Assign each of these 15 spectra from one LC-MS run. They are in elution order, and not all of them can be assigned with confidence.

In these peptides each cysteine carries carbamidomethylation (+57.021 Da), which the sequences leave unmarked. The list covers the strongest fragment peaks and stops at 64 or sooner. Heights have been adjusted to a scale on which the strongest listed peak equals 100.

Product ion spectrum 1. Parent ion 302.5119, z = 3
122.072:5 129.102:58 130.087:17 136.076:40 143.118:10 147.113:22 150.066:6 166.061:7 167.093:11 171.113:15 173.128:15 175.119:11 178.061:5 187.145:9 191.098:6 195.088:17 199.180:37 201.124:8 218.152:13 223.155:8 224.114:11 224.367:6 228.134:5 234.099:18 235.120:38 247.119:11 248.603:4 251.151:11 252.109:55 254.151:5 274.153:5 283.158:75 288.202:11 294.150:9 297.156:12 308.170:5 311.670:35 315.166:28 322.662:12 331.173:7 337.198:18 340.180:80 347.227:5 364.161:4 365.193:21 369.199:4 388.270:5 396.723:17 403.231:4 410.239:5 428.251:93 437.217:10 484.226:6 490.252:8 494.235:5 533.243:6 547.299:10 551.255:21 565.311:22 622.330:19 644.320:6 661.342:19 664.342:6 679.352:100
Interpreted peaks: y1 (147.11), y2 (218.15), y3 (315.17), y4 (428.25), y5 (565.31), y5^2+ (283.16), y6 (622.33), y6^2+ (311.67), y7 (679.35), y7^2+ (340.18), y8^2+ (396.72), y1-H2O (129.10), y1-NH3 (130.09), y2-NH3 (201.12), y3-H2O (297.16), y4-H2O (410.24), y5-H2O (547.30), y5-H2O^2+ (274.15), y7-H2O (661.34), y7-H2O^2+ (331.17), a2 (199.18), internal-LG-CO (143.12), internal-GH-CO (167.09), internal-LG (171.11), internal-GH (195.09), internal-HL-CO (223.16), internal-LGG (228.13), internal-HL (251.15), internal-GGH (252.11), internal-GHL (308.17), internal-LGGH (365.19)
Top candidate: ILGGHLD(-h2o)AK (confidence 0.90)
Precursor mass error: +0.9 ppm
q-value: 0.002
Observed mass: 904.514 Da

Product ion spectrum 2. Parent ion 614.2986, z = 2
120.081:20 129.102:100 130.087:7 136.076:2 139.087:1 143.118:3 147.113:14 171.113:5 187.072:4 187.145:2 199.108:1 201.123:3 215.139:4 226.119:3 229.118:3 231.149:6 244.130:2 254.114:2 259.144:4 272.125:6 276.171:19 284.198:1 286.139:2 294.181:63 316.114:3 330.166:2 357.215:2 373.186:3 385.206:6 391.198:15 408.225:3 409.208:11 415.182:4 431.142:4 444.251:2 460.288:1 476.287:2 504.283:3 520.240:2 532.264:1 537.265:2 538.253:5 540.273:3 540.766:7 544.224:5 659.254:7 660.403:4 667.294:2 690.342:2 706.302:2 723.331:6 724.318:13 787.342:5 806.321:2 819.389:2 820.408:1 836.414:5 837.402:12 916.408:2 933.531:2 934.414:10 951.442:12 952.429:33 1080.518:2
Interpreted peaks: y1 (147.11), y2 (294.18), y3 (409.21), y4 (538.25), y5 (667.29), y6 (724.32), y7 (837.40), y8 (952.43), y9 (1080.52), y9^2+ (540.77), b2 (276.17), b3 (391.20), b4 (504.28), b6 (690.34), b7 (819.39), b8 (934.41), y1-H2O (129.10), y1-NH3 (130.09), y4-H2O (520.24), y6-H2O (706.30), b2-NH3 (259.14), b3-H2O (373.19), b8-H2O (916.41), a4 (476.29), internal-LG-CO (143.12), internal-LG (171.11), internal-GE (187.07), internal-DL-CO (201.12), internal-DL (229.12), internal-KD (244.13), internal-DLG (286.14), internal-GEE (316.11), internal-KDL (357.22), internal-DLGE (415.18), internal-GEEN(deam) (431.14), F immonium (120.08)
Top candidate: FKDLGEEN(deam)FK (confidence 0.99)
Precursor mass error: +0.6 ppm
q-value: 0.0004
Taxon: Homo sapiens
Observed mass: 1226.583 Da

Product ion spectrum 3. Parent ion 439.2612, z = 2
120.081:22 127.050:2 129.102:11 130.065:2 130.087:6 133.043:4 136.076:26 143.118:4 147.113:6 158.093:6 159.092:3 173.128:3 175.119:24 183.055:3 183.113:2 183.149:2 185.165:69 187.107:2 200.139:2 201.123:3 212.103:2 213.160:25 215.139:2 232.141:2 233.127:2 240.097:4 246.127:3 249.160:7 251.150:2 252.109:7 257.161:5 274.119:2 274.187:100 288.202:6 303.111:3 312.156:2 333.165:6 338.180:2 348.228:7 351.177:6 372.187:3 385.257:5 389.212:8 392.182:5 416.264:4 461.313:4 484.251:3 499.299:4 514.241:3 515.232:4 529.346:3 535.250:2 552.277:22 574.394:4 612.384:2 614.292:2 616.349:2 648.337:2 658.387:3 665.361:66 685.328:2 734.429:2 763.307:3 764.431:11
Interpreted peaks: y1 (175.12), y2 (274.19), y4 (552.28), y5 (665.36), y6 (764.43), b2 (213.16), y1-NH3 (158.09), y2-NH3 (257.16), y4-NH3 (535.25), y5-NH3 (648.34), a2 (185.17), internal-LS(fo)Y (392.18), Y immonium (136.08)
Top candidate: LVLS(fo)YVR (confidence 0.45); IVLS(fo)YVR (confidence 0.45)
Mass alone cannot separate the I and L versions.
Observed mass: 876.508 Da

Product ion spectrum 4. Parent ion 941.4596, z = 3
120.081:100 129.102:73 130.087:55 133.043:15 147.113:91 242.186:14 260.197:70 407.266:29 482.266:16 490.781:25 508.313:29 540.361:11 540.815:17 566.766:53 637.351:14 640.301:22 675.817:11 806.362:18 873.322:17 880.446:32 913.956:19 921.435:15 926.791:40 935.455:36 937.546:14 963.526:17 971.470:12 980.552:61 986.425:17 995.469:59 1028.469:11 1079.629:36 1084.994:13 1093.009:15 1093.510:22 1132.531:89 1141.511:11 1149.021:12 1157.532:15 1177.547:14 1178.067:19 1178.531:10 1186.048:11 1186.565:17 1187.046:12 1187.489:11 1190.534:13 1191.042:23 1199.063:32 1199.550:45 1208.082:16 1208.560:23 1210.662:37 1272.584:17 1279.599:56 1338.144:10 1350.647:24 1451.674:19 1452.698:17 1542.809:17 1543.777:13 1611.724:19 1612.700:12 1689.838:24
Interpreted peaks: y1 (147.11), y2 (260.20), y3 (407.27), y4 (508.31), y5 (637.35), y7 (880.45), y8 (995.47), y9 (1132.53), y9^2+ (566.77), y10 (1279.60), y10^2+ (640.30), y11 (1350.65), y11^2+ (675.82), y12 (1451.67), y13 (1611.72), y13^2+ (806.36), y17^2+ (1028.47), b9^2+ (540.82), b13 (1543.78), b18^2+ (1093.51), b20^2+ (1208.56), y1-H2O (129.10), y1-NH3 (130.09), y2-H2O (242.19), b8-H2O (963.53), b8-H2O^2+ (482.27), b18-NH3^2+ (1084.99), b19-H2O^2+ (1149.02), b20-H2O^2+ (1199.55), precursor-H2O^3+ (935.46), F immonium (120.08), C(cam) immonium (133.04)
Top candidate: RLVRP(ox)EVDVMCTAFHDNEETFLK (confidence 0.70); RLVRPEVDVM(ox)CTAFHDNEETFLK (confidence 0.30)
The doubt is over which residue is modified.
Taxon: Homo sapiens
Observed mass: 2821.357 Da

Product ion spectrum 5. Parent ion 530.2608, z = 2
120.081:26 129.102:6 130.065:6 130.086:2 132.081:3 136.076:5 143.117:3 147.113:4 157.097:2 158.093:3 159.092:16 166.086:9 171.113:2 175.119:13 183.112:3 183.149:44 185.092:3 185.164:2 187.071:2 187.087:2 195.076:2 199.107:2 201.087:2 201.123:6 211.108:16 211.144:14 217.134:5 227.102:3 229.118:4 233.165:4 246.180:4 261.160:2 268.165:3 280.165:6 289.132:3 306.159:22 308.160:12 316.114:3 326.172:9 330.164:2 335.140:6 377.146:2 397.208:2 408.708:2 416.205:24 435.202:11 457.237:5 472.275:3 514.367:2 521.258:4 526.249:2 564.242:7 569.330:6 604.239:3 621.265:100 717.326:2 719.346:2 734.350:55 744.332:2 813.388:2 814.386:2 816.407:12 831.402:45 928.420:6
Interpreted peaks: y1 (175.12), y2 (306.16), y3 (435.20), y4 (564.24), y5 (621.27), y6 (734.35), y7 (831.40), y7^2+ (416.21), b2 (229.12), b3 (326.17), y1-NH3 (158.09), y2-NH3 (289.13), y5-NH3 (604.24), y6-NH3 (717.33), y7-H2O (813.39), y8-H2O (928.42), b2-H2O (211.11), b3-H2O (308.16), a2 (201.12), precursor-H2O^2+ (521.26), internal-LG-CO (143.12), internal-LG (171.11), internal-PL-CO (183.15), internal-GE (187.07), internal-PL (211.14), internal-PLG (268.17), internal-GEE (316.11), internal-PLGE (397.21), internal-PLGEE (526.25)
Top candidate: LS(fo)PLGEEMR (confidence 0.65); (fo)-LSPLGEEMR (confidence 0.20)
The doubt is over which residue is modified.
Taxon: Homo sapiens
Observed mass: 1058.507 Da

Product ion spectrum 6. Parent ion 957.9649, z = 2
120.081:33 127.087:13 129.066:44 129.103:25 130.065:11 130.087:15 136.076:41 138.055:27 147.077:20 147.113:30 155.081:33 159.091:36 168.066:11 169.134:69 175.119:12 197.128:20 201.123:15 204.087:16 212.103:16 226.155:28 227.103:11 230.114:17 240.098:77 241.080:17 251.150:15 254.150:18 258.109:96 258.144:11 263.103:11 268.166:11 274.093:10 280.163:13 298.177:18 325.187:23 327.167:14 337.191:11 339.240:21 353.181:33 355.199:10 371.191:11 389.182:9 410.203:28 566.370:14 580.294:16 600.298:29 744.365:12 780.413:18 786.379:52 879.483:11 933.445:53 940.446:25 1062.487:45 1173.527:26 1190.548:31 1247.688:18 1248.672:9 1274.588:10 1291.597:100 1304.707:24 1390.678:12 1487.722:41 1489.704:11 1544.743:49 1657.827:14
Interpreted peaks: y1 (147.11), y5 (600.30), y6 (786.38), y7 (933.45), y8 (1062.49), y9 (1190.55), y10 (1291.60), y11 (1390.68), y12 (1487.72), y12^2+ (744.37), y13 (1544.74), y14 (1657.83), b2 (258.11), b3 (371.19), y1-H2O (129.10), y1-NH3 (130.09), y2-H2O (258.14), y9-NH3 (1173.53), y10-NH3 (1274.59), b2-H2O (240.10), b2-NH3 (241.08), b3-H2O (353.18), b4-H2O (410.20), a2 (230.11), internal-GP-CO (127.09), internal-GP (155.08), internal-PV-CO (169.13), internal-PV (197.13), internal-VT (201.12), internal-GPV (254.15), internal-LGP (268.17), internal-PVT-H2O (280.16), internal-PVT (298.18), internal-GPVT (355.20), F immonium (120.08), W immonium (159.09)
Top candidate: EQLGPVTQEFWD(-h2o)NLEK (confidence 0.70); EQLGPVTQEFWDNLE(-h2o)K (confidence 0.20)
The doubt is over which residue is modified.
Observed mass: 1913.915 Da

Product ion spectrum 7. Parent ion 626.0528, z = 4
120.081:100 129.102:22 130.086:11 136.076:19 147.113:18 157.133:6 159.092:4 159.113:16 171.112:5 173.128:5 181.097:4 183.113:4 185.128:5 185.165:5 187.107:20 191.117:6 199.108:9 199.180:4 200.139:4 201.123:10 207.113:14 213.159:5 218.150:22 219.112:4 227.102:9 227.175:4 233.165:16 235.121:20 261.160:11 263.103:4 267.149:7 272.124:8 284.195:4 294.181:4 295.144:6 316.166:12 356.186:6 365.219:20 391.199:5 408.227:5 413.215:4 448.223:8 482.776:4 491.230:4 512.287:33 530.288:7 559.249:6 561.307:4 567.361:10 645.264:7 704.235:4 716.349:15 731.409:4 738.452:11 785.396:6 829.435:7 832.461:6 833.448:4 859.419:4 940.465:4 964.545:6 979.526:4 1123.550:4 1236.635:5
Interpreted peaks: y1 (147.11), y3 (413.22), y3^2+ (207.11), y6 (785.40), y9 (1123.55), y10 (1236.64), b6 (704.24), y1-H2O (129.10), y1-NH3 (130.09), Y immonium (136.08)
Top candidate: MPCAEDYLSVVLN(-nh3)QLCVLHEK (confidence 0.25); MPCAEDYLSVVLNQ(-nh3)LCVLHEK (confidence 0.10)
The doubt is over which residue is modified.
Observed mass: 2500.182 Da

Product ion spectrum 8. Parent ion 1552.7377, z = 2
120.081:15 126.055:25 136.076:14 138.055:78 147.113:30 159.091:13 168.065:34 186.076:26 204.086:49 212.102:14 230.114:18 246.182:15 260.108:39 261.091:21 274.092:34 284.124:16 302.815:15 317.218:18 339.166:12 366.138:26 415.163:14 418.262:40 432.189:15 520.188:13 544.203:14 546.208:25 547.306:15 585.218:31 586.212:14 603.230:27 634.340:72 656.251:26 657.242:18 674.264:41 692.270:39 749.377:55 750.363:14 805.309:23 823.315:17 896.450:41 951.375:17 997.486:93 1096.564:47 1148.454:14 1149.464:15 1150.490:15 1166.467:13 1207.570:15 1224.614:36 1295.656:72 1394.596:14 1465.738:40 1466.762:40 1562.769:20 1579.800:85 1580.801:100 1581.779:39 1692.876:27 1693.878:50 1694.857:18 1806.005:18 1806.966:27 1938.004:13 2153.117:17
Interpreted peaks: y1 (147.11), y2 (246.18), y3 (317.22), y4 (418.26), y5 (547.31), y6 (634.34), y7 (749.38), y8 (896.45), y9 (997.49), y10 (1096.56), y11 (1224.61), y12 (1295.66), y14 (1465.74), y15 (1579.80), y16 (1692.88), b2 (261.09), b4 (520.19), b6 (692.27), b7 (823.32), b8 (951.38), b10 (1166.47), y11-NH3 (1207.57), y15-NH3 (1562.77), b5-H2O (603.23), b6-H2O (674.26), b7-H2O (805.31), b10-H2O (1148.45), internal-QT-H2O (212.10), internal-QT (230.11), internal-MQ (260.11), internal-MQTA (432.19), F immonium (120.08), b10-H2O isotope (1149.46), y15 isotope (1580.80), y16 isotope (1693.88)
Top candidate: EMMQTAMQNTMLINGIAQVTFDSETAVK at M+2 (confidence 0.65); EMMQTAMQNTMLIN(deam)GIAQVTFDSETAVK at M+1 (confidence 0.30)
The 1 Da shift has two readings: isotope or deamidation.
Taxon: Homo sapiens
Observed mass: 3103.461 Da (M+2 peak)

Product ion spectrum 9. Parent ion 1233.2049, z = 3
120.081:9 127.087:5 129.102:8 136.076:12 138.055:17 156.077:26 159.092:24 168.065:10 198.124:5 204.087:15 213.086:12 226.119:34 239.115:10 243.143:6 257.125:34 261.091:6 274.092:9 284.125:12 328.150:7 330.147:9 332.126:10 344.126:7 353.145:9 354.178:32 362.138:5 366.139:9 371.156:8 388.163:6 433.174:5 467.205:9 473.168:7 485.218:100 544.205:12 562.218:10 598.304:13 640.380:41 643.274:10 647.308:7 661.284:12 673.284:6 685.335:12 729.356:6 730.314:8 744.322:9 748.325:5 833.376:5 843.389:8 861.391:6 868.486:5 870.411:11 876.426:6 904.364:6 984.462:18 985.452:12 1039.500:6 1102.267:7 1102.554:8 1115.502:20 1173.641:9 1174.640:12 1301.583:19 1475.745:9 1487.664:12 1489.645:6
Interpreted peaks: y1 (156.08), y2 (257.13), y3 (388.16), y4 (485.22), y5 (598.30), y6 (685.34), y8 (870.41), y9 (984.46), y10 (1115.50), y11 (1301.58), y12 (1487.66), y12^2+ (744.32), b3 (362.14), b5 (562.22), b6 (661.28), b7 (748.33), b8 (861.39), y2-H2O (239.12), y4-H2O (467.21), b2-H2O (213.09), b3-H2O (344.13), b4-H2O (473.17), b5-H2O (544.21), b6-H2O (643.27), b7-H2O (730.31), b8-H2O (843.39), internal-ME (261.09), internal-PDA (284.13), internal-PET (328.15), internal-PMT (330.15), internal-MEA (332.13), internal-PDAS (371.16), internal-TMEA (433.17), internal-PDASYL (647.31), Y immonium (136.08), W immonium (159.09)
Top candidate: ETMEAVSLTCDPETPDASYLWWMNGQSLPMTH (confidence 0.99)
Precursor mass error: +1.3 ppm
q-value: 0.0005
Taxon: Homo sapiens
Observed mass: 3696.593 Da

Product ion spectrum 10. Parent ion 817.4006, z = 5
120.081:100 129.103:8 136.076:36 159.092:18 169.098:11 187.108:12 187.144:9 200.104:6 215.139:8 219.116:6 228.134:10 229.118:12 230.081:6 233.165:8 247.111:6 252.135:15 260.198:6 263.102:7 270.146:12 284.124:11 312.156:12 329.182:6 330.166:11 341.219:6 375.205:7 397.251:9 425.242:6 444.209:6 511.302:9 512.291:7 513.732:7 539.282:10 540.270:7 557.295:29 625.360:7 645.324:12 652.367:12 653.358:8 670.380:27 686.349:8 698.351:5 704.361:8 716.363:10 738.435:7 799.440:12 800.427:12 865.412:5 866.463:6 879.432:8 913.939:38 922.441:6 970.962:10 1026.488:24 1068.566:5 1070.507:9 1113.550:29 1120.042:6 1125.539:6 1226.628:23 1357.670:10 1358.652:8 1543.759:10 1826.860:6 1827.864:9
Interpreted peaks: y2 (260.20), y3 (397.25), y4 (511.30), y6 (738.44), y9 (1113.55), y10 (1226.63), y11 (1357.67), y12 (1543.76), y14^2+ (865.41), y15 (1826.86), y15^2+ (913.94), y16^2+ (970.96), y18^2+ (1070.51), y19^2+ (1120.04), b2 (229.12), b3 (330.17), b5 (557.30), b6 (670.38), y1-H2O (129.10), y17-NH3^2+ (1026.49), b3-H2O (312.16), b4-H2O (425.24), b5-H2O (539.28), b5-NH3 (540.27), b6-H2O (652.37), b6-NH3 (653.36), b7-H2O (799.44), b7-NH3 (800.43), b10-H2O (1068.57), internal-PA (169.10), internal-TI-CO (187.14), internal-AQ (200.10), internal-TI (215.14), internal-M(ox)V-CO (219.12), internal-IN (228.13), internal-M(ox)V (247.11), internal-PAT-H2O (252.14), internal-FD (263.10), internal-PAT (270.15), internal-PGE (284.12), internal-TIN (329.18), internal-INL (341.22), internal-NLF (375.21), internal-DTIN (444.21), internal-PATLFD (645.32), F immonium (120.08), Y immonium (136.08), W immonium (159.09), y15 isotope (1827.86)
Top candidate: IDTINLFPATLFDAYM(ox)VAQNPGEWMLSCQNLNHLK at M+2 (confidence 0.95)
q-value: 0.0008
Taxon: Homo sapiens
Observed mass: 4081.967 Da (M+2 peak)

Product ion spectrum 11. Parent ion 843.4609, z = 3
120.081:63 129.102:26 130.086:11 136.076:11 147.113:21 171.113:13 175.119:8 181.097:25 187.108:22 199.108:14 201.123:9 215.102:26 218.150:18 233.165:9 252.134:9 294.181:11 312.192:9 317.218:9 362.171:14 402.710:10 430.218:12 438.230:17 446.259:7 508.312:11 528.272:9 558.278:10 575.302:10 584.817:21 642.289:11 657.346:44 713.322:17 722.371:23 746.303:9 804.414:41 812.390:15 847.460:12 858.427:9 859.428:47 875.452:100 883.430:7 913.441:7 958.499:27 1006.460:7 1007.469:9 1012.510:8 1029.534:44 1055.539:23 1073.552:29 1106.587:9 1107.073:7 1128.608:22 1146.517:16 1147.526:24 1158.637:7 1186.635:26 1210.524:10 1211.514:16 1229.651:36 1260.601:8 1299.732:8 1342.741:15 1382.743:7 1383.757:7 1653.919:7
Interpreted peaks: y1 (147.11), y2 (218.15), y3 (317.22), y4 (446.26), y5 (575.30), y6 (722.37), y7 (859.43), y7^2+ (430.22), y8 (958.50), y9 (1029.53), y10 (1128.61), y11 (1229.65), y12 (1342.74), y15 (1653.92), b4 (558.28), b5 (657.35), b6 (804.41), b6^2+ (402.71), b7 (875.45), b7^2+ (438.23), b9 (1073.55), b10 (1186.64), b19^2+ (1106.59), y1-H2O (129.10), y1-NH3 (130.09), y2-NH3 (201.12), y9-NH3 (1012.51), b7-NH3 (858.43), b9-H2O (1055.54), b9-H2O^2+ (528.27), b10-H2O^2+ (584.82), a7 (847.46), a10 (1158.64), internal-VA (171.11), internal-PT-H2O (181.10), internal-PT (199.11), internal-PTL-H2O (294.18), internal-PTL (312.19), F immonium (120.08)
Top candidate: (carb)-RNPFVFAPTLLTVAVHFEEVAK (confidence 0.70)
Observed mass: 2527.361 Da

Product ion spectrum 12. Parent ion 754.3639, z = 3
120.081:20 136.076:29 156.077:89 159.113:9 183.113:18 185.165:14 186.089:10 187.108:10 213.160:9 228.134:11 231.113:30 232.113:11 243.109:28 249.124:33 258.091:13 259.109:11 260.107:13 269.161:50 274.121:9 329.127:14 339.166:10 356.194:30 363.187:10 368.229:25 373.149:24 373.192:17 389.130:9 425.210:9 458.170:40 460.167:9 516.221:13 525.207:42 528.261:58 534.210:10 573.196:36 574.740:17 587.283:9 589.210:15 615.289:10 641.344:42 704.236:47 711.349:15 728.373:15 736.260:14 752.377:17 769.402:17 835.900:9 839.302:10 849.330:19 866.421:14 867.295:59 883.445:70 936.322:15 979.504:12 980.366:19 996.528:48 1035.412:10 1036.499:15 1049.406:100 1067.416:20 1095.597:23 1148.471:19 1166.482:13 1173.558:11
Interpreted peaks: y1 (156.08), y2 (269.16), y3 (368.23), y4 (528.26), y5 (641.34), y6 (769.40), y7 (883.45), y8 (996.53), y9 (1095.60), b3 (389.13), b4 (460.17), b5 (589.21), b6 (704.24), b7 (867.30), b9 (1067.42), b10 (1166.48), y6-NH3 (752.38), y7-NH3 (866.42), y8-NH3 (979.50), b9-H2O (1049.41), b10-H2O (1148.47), a7 (839.30), internal-SV-CO (159.11), internal-VL-CO (185.17), internal-SV (187.11), internal-VL (213.16), internal-LN (228.13), internal-CV-CO (232.11), internal-NQ (243.11), internal-PC (258.09), internal-CV (260.11), internal-LC (274.12), internal-PCA (329.13), internal-LNQ (356.19), internal-LCV (373.19), internal-PCAE (458.17), internal-NQLC (516.22), internal-PCAED (573.20), internal-PCAEDY (736.26), Y immonium (136.08)
Top candidate: MPCAEDYLSVVLNQLCVLH (confidence 0.99)
Precursor mass error: +0.4 ppm
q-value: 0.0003
Taxon: Homo sapiens
Observed mass: 2260.070 Da

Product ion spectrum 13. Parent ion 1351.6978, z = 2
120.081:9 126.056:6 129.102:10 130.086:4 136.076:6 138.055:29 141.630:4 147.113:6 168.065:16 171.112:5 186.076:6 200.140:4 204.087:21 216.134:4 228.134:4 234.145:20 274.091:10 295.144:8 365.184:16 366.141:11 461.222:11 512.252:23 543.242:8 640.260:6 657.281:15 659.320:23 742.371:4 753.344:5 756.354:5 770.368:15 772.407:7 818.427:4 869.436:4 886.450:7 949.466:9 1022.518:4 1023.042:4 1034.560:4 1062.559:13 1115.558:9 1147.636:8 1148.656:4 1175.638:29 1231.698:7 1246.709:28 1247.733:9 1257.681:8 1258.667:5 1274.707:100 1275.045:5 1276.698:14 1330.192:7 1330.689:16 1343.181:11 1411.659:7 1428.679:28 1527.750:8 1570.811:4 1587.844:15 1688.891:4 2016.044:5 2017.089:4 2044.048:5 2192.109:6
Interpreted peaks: y1 (147.11), y2 (234.15), y3 (365.18), y4 (512.25), y5 (659.32), y6 (772.41), y7 (886.45), y9 (1115.56), y12 (1428.68), y13 (1527.75), b3 (461.22), b6 (818.43), b7 (949.47), b8 (1062.56), b9 (1175.64), b10 (1274.71), b13 (1587.84), b14 (1688.89), b17 (2044.05), y1-H2O (129.10), y1-NH3 (130.09), y2-H2O (216.13), y12-NH3 (1411.66), b10-NH3 (1257.68), b13-NH3 (1570.81), a8 (1034.56), a9 (1147.64), a10 (1246.71), precursor-NH3^2+ (1343.18), internal-NI-CO (200.14), internal-NI (228.13), internal-FF (295.14), internal-PTDTQ (543.24), internal-PTDTQN (657.28), F immonium (120.08)
Top candidate: (carb)-FNRPFLMIIVPTDTQNIFFMSK (confidence 0.65)
Observed mass: 2701.381 Da

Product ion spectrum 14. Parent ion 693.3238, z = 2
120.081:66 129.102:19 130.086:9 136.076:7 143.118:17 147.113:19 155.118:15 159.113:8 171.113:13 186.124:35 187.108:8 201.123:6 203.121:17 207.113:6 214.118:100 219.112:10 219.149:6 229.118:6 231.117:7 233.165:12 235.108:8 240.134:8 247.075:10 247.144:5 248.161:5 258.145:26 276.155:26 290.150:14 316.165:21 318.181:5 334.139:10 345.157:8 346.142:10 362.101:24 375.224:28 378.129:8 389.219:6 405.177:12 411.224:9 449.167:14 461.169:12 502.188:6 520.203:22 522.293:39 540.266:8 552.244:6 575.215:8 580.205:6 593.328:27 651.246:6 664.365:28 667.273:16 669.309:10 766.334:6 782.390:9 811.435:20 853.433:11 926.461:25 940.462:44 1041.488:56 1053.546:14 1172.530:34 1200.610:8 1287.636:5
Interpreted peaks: y1 (147.11), y2 (276.16), y3 (375.22), y4 (522.29), y5 (593.33), y6 (664.37), y7 (811.44), y8 (926.46), y9 (1041.49), y10 (1172.53), b2 (214.12), b3 (345.16), b5 (575.22), y1-H2O (129.10), y1-NH3 (130.09), y2-H2O (258.15), a2 (186.12), internal-VE-CO (201.12), internal-VM-CO (203.12), internal-FA (219.11), internal-FV-CO (219.15), internal-VE (229.12), internal-VM (231.12), internal-MD (247.08), internal-FV (247.14), internal-FAA (290.15), internal-AFV (318.18), internal-DFA (334.14), internal-VMD (346.14), internal-MDD (362.10), internal-DDF (378.13), internal-AAFV (389.22), internal-DFAA (405.18), internal-DDFA (449.17), internal-VMDD (461.17), F immonium (120.08)
Top candidate: (carb)-AVMDDFAAFVEK (confidence 0.85)
Precursor mass error: -0.2 ppm
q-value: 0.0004
Taxon: Homo sapiens
Observed mass: 1384.633 Da

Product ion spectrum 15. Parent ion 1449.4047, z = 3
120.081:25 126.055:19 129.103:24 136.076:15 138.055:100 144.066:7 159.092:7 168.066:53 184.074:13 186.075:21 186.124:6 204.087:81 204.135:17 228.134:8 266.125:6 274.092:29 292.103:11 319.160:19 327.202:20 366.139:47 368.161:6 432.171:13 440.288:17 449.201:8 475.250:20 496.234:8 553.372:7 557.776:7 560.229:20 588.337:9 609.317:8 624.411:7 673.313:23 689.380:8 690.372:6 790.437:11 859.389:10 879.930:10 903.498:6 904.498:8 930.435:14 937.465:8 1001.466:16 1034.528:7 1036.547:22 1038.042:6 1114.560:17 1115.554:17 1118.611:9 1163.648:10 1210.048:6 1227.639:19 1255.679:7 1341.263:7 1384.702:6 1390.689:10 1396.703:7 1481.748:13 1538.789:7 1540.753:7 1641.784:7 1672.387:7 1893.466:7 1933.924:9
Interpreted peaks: y2 (204.14), y3 (319.16), y5 (475.25), y6 (588.34), y7 (689.38), y8 (790.44), y9 (903.50), y11 (1118.61), y12 (1255.68), y13 (1384.70), y14 (1481.75), y15 (1641.78), b3 (432.17), b4 (560.23), b5 (673.31), b6 (859.39), b7 (930.44), b8 (1001.47), b9 (1114.56), b9^2+ (557.78), b10 (1227.64), b11 (1390.69), y1-H2O (129.10), y2-H2O (186.12), b4-CH4SO (496.23), b5-CH4SO (609.32), b8-CH4SO (937.47), internal-FYG (368.16), F immonium (120.08), Y immonium (136.08), W immonium (159.09), y9 isotope (904.50), b9 isotope (1115.55)
Top candidate: M(ox)FHQIWAALLYFYGIILNSIYQCPEHSQLTTLGVDGK at M+3 (confidence 0.75); MFH(ox)QIWAALLYFYGIILNSIYQCPEHSQLTTLGVDGK at M+3 (confidence 0.10)
The doubt is over which residue is modified.
Taxon: Homo sapiens
Observed mass: 4345.192 Da (M+3 peak)

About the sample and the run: The sample was obtained from Homo sapiens. Serum proteomes were profiled longitudinally in mother-infant dyads with HLA-conferred type 1 diabetes susceptibility, where infants were weaned to extensively hydrolyzed or regular infant formula. Maternal samples were taken in pregnancy, at delivery and postpartum, and infant samples from cord blood onward, to study feeding effects, dyad correlations and perinatal and age-related changes. Cleaved with trypsin. Instrument = Q Exactive HF; fragmentation = HCD.